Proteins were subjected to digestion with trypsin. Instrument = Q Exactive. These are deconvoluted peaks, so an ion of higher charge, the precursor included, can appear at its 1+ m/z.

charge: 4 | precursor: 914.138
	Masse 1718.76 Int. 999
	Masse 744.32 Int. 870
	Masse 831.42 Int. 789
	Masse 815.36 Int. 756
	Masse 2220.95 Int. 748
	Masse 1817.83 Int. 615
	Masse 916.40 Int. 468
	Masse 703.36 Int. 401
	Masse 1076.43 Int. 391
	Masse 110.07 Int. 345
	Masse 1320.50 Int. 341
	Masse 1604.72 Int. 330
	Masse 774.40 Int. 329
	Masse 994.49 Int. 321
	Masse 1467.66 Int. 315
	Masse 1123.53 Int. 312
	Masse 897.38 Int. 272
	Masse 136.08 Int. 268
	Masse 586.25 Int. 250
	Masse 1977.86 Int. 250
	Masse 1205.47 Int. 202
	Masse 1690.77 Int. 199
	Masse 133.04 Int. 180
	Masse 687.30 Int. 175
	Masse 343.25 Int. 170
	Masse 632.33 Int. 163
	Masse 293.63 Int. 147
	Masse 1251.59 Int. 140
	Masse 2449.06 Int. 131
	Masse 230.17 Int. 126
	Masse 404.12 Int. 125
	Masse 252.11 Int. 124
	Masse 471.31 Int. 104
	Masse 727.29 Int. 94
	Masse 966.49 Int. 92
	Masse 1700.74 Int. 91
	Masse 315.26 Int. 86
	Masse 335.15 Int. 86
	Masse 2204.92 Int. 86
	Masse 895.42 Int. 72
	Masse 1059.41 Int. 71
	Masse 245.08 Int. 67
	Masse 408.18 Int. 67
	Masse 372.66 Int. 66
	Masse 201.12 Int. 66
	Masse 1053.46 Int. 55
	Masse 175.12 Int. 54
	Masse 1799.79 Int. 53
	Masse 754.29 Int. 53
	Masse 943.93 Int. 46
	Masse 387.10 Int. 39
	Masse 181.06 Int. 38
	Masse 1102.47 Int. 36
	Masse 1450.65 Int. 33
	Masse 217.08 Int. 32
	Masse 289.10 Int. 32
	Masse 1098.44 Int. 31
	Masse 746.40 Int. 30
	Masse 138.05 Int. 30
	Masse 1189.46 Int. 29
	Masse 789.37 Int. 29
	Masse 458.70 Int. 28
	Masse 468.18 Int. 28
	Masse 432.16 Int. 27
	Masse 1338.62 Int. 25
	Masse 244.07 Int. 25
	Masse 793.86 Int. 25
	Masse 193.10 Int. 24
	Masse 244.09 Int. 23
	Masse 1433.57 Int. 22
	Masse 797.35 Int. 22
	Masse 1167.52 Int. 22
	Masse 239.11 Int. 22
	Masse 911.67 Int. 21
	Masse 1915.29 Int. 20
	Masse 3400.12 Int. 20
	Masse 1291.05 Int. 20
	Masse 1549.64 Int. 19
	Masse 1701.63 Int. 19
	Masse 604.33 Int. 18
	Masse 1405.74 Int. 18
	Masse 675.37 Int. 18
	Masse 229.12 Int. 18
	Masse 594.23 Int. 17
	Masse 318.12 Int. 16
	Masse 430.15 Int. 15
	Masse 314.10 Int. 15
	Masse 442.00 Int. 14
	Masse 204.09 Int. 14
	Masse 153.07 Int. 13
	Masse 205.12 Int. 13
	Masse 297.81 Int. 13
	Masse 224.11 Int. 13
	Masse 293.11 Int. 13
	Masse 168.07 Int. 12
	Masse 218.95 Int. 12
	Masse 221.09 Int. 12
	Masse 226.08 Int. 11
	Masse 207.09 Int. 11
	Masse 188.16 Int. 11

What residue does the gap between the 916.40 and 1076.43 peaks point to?
Observed difference: 160.03. Matching residue: cysteine (C) with carbamidomethylation. Residue mass: 160.03.

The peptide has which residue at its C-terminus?
R = arginine.

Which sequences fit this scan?
  [TMT6plex]-IQ[Deamidated]C[Carbamidomethyl]AAGYEQSEHNVC[Carbamidomethyl]QDIDEC[Carbamidomethyl]TAGTHNC[Carbamidomethyl]R (95%)

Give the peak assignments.
110.07: imm(H), 133.04: imm(C(cam)), 136.08: imm(Y), 175.12: y1, 193.10: internal GY-CO, 201.12: internal DI-CO, 217.08: internal SE, 221.09: internal GY, 224.11: internal HN-CO, 229.12: internal DI, 230.17: whole tag, 239.11: internal TH, 244.09: internal QD, 245.08: internal DE, 252.11: internal HN, 289.10: internal C[Carbamidomethyl]Q, 293.11: internal YE, 293.63: y4++, 315.26: a1, 318.12: y2-NH3, 335.15: y2, 343.25: b1, 372.66: y6++, 404.12: internal C[Carbamidomethyl]QD, 408.18: y7++, 432.16: y3-NH3, 458.70: y8++, 468.18: internal SEHN, 586.25: y4, 594.23: y10-H2O++, 604.33: a3, 632.33: b3, 675.37: a4, 687.30: y5, 703.36: b4, 727.29: y6-NH3, 744.32: y6, 746.40: a5, 774.40: b5, 793.86: b12-H2O++, 797.35: y7-H2O, 815.36: y7, 831.42: b6, 916.40: y8, 966.49: a7, 994.49: b7, 1053.46: b16++, 1059.41: y9-NH3, 1076.43: y9, 1102.47: b17-NH3++, 1123.53: b8, 1167.52: b18++, 1205.47: y10, 1251.59: b9, 1320.50: y11, 1338.62: b10, 1467.66: b11, 1604.72: b12, 1690.77: a13, 1700.74: b13-H2O, 1718.76: b13, 1817.83: b14, 1977.86: b15, 2220.95: b17, 2449.06: b19

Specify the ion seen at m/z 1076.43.
m/z: 1076.43 | Ion: y9 | Description: the last 9 residues (CTAGTHNCR), charge 1+

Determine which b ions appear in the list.
b1, b3, b4, b5, b6, b7, b8, b9, b10, b11, b12, b13, b14, b15, b16, b17, b18 and b19.

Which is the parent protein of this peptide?
EGF-containing fibulin-like extracellular matrix protein 1 (EFEMP1, Q12805), residues 157 to 185.

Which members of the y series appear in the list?
y1, y2, y4, y5, y6, y7, y8, y9, y10 and y11.